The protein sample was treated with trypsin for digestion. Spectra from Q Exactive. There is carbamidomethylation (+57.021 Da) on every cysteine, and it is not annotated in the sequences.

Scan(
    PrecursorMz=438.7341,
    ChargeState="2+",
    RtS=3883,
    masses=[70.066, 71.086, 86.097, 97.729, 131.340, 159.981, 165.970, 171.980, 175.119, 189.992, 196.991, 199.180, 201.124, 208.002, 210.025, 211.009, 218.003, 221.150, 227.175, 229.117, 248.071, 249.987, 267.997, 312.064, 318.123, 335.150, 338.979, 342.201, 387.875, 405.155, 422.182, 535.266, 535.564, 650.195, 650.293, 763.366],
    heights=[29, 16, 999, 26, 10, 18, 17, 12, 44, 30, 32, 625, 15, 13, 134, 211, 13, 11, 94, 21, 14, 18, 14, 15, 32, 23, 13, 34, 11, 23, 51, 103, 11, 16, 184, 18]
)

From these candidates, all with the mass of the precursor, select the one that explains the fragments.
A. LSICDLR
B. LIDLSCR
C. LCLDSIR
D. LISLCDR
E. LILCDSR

B fits best.

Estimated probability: 0.99
Peak identities:
- 86.097: imm. L/I
- 199.180: a2
- 650.293: y5
- 535.266: y4
- 227.175: b2
- 422.182: y3
- 175.119: y1
- 342.201: b3
- 318.123: y2-17
- 405.155: y3-17
- 335.150: y2
- 229.117: internal ID
- 201.124: internal LS
- 248.071: internal SC